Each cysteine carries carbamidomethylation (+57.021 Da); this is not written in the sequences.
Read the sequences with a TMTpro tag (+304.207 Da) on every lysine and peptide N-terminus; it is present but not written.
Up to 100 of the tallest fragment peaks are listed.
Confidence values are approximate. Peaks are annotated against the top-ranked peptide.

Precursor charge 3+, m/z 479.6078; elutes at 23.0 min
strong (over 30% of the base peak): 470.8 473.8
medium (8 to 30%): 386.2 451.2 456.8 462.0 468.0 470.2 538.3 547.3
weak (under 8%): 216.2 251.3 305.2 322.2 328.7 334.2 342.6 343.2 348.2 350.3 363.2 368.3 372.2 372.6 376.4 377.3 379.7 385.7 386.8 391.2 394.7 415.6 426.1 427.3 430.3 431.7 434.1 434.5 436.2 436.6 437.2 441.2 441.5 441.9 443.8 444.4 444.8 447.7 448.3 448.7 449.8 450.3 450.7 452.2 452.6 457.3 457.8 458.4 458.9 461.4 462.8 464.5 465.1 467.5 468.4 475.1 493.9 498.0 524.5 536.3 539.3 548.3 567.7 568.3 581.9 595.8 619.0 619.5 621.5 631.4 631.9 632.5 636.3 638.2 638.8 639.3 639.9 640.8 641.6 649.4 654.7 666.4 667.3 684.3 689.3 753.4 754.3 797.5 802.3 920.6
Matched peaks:
y1	451.2
y2	538.3
y3	666.4
b2	547.3
b3	684.3
b4++	386.2
p-H2O+++	473.8
y1 isotope	452.2
y2 isotope	539.3
b2 isotope	548.3
Leading candidate: NQHSQSK, probability 0.95
PTMs: only the fixed ones
Molecular formula: C48[13C]14H103N15[15N]4O19
Error: -0.9 ppm
Bonds covered: 5 of 6
Protein match: Tetratricopeptide repeat protein 1 (TTC1, Q99614)
Taxon: Homo sapiens
Order not shown by the fragments: N1-Q2

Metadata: Organism(s): Homo sapiens. Recorded for this sample: material: cultured cells; mixed conditions: mesothelioma patient-derived cell lines 7T, 8T, 13T and healthy primary control cells. Digest: trypsin. Precursors were fragmented using CID; instrument: Orbitrap Fusion Lumos. Fragment m/z values are accurate only to about 0.5.